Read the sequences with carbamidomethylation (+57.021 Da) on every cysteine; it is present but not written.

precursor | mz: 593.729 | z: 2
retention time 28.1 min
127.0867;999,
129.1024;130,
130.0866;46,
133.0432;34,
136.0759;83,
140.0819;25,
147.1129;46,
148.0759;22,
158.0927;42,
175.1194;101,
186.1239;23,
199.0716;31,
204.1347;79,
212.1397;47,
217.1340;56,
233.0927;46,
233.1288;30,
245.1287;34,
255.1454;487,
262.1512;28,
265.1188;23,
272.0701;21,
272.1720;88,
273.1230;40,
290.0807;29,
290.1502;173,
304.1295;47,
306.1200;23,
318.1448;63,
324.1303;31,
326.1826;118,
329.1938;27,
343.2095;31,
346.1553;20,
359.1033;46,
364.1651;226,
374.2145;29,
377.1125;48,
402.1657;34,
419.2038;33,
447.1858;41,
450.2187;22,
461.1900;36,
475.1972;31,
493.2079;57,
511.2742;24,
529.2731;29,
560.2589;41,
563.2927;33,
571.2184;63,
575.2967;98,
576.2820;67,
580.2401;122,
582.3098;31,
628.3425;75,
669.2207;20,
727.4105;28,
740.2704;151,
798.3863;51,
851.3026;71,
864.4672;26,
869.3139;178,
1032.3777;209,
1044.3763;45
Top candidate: GPYECSECGK (prob. 99%)
Intensity explained: 57%
Source protein: Zinc finger protein 256 (ZNF256, Q9Y2P7)
Position in protein: 405-414
Species: Homo sapiens
Neutral mass: 1185.443 Da
Labelled peaks:
127.0867,a2
364.1651,y3
1032.3777,y8
869.3139,y7
290.1502,a3
740.2704,y6
129.1024,y1-H2O
580.2401,y5
136.0759,Y immonium
204.1347,y2
851.3026,y7-H2O
318.1448,b3
493.2079,y4
377.1125,int ECS
130.0866,y1-NH3
359.1033,int ECS-H2O
147.1129,y1
447.1858,b4
133.0432,C(cam) immonium
475.1972,y4-H2O
290.0807,int EC
186.1239,y2-H2O
272.0701,int EC-H2O
346.1553,y3-H2O

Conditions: The origin of the sample is Homo sapiens. Sample details: clinical group: histologically normal; time: fetal; material: brain; extract: basic reversed-phase peptide fractionation; method: basic reversed-phase fractionation, LTQ Orbitrap Elite; fraction: 01. The peptide ions were fragmented by HCD.